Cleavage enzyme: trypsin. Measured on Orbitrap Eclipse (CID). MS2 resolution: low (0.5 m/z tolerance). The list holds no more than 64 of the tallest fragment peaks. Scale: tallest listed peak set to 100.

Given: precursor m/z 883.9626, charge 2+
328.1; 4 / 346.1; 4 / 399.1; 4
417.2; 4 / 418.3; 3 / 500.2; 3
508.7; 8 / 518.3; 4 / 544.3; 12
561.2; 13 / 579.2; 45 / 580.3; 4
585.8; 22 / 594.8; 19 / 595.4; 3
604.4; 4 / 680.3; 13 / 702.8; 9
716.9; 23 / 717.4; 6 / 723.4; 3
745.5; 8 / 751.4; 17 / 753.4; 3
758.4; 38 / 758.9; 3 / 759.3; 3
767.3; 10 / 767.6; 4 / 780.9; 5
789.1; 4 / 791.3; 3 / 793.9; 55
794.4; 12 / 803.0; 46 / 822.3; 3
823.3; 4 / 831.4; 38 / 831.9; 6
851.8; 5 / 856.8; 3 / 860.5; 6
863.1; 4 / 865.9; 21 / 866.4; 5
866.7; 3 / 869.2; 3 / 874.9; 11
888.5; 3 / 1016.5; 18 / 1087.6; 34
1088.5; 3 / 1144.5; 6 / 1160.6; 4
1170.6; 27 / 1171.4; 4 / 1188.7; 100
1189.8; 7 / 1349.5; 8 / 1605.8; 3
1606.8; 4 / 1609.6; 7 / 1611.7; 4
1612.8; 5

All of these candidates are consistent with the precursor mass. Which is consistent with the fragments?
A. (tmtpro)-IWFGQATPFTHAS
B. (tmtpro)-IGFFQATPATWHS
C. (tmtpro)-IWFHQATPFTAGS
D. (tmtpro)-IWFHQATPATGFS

C, which is (tmtpro)-IWFHQATPFTAGS. b and y ions matched: 7 for A, 3 for B, 17 for C and 15 for D.

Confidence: confident
Fragment matches: 418.3: b1, 508.7: y10++, 544.3: b6++, 561.2: y6-H2O, 579.2: y6, 580.3: y6 M+1, 585.8: b7-H2O++, 594.8: b7++, 604.4: b2, 680.3: y7, 716.9: b9++, 723.4: a3, 751.4: b3 or y8, 758.4: b10-H2O++, 793.9: b11-H2O++, 803.0: b11++, 831.4: b12++, 860.5: a4, 874.9: parent-H2O++, 888.5: b4, 1016.5: y10 or b5, 1087.6: b6, 1088.5: b6 M+1, 1160.6: a7, 1170.6: b7-H2O, 1188.7: b7, 1189.8: b7 M+1, 1349.5: y12